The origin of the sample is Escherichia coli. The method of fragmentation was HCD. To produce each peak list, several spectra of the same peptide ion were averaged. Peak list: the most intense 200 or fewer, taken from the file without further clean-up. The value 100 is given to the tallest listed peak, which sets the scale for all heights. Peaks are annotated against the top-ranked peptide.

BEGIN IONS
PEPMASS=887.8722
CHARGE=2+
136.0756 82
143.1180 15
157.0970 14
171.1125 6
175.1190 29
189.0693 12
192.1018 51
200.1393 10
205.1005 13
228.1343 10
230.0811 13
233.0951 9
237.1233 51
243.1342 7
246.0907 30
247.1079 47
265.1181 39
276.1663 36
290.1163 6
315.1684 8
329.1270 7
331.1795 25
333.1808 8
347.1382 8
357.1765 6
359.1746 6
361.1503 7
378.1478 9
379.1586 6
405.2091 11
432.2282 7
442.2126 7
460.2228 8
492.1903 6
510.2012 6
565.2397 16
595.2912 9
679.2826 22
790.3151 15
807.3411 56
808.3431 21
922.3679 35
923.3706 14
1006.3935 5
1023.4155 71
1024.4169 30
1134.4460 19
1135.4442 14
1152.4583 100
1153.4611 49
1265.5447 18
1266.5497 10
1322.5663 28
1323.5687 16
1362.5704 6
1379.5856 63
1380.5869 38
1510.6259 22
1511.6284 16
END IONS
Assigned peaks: [(175.12, "y1 +R"), (276.17, "y2 +T"), (405.21, "y3 +E"), (565.24, "y4 +C(+57.02)"), (679.28, "y5 +N"), (807.34, "y6 +Q"), (922.37, "y7 +D"), (1023.42, "y8 +T"), (1152.46, "y9 +E"), (1265.54, "y10 +I"), (1322.57, "y11 +G"), (1379.59, "y12 +G"), (1510.63, "y13 +M"), (265.12, "b2 +YT"), (510.20, "b5 +MGG"), (790.32, "y6-NH3"), (1006.39, "y8-NH3"), (1134.45, "y9-H2O"), (1362.57, "y12-NH3"), (247.11, "b2-H2O"), (378.15, "b3-H2O"), (492.19, "b5-H2O"), (237.12, "a2"), (143.12, "internal GI-CO"), (171.11, "internal GI"), (189.07, "internal MG"), (205.10, "internal TM-CO"), (228.13, "internal GGI"), (233.10, "internal TM"), (243.13, "internal IE"), (246.09, "internal MGG"), (290.12, "internal TMG"), (347.14, "internal TMGG"), (357.18, "internal GGIE"), (359.17, "internal MGGI"), (136.08, "immonium Y"), (808.34, "y6 13C"), (923.37, "y7 13C"), (1024.42, "y8 13C"), (1135.44, "y9-H2O 13C"), (1153.46, "y9 13C"), (1266.55, "y10 13C"), (1323.57, "y11 13C"), (1380.59, "y12 13C"), (1511.63, "y13 13C")]
Peptide matches:
1) YTMGGIETDQNC(+57.02)ETR | 99%
Modifications: carbamidomethylation on C12
Intensity explained: 86%
Backbone bonds with an ion: 13 of 14
Source protein: Fumarate reductase flavoprotein subunit (frdA, P00363)
Protein's organism: Escherichia coli